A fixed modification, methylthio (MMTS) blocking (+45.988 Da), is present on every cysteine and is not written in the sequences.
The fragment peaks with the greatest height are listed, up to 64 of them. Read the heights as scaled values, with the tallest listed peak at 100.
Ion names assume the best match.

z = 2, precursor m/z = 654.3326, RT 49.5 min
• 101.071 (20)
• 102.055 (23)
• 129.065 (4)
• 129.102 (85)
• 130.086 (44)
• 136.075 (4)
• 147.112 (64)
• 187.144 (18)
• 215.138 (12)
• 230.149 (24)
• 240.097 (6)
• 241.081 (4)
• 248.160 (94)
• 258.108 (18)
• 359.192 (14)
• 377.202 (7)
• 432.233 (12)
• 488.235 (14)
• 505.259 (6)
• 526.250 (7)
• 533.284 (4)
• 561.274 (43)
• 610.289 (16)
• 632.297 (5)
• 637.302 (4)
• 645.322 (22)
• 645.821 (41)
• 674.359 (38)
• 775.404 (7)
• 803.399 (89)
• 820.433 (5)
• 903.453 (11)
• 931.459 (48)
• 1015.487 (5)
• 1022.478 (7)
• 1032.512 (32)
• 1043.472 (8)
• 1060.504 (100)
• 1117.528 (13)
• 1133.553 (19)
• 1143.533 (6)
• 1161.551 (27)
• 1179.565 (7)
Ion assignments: 147.112 -> y1+, 248.160 -> y2+, 377.202 -> y3+, 505.259 -> y4+, 432.233 -> b3+, 561.274 -> b4+, 674.359 -> b5+, 803.399 -> b6+, 931.459 -> b7+, 1060.504 -> b8+, 1161.551 -> b9+, 129.102 -> y1-H2O+, 130.086 -> y1-NH3+, 230.149 -> y2-H2O+, 359.192 -> y3-H2O+, 488.235 -> y4-NH3+, 1133.553 -> y9-H2O+, 1043.472 -> b8-NH3+, 1143.533 -> b9-H2O+, 533.284 -> a4+, 775.404 -> a6+, 1032.512 -> a8+, 645.322 -> prec-H2O++, 645.821 -> prec-NH3++, 240.097 -> internal QE-H2O, 258.108 -> internal QE, 101.071 -> imm. Q, 102.055 -> imm. E
Best hit: RFQELEQETK
Probability: 99%
Elemental formula: C56H90N16O20 | Mass error: -0.8 ppm | Share of listed intensity explained: 88% | Bond coverage: 7 of 9 | Observed mass: 1306.651 Da

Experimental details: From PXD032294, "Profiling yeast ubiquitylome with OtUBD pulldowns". Source species: Saccharomyces cerevisiae. The peptides come from proteins digested with trypsin. Source instrument: Q Exactive.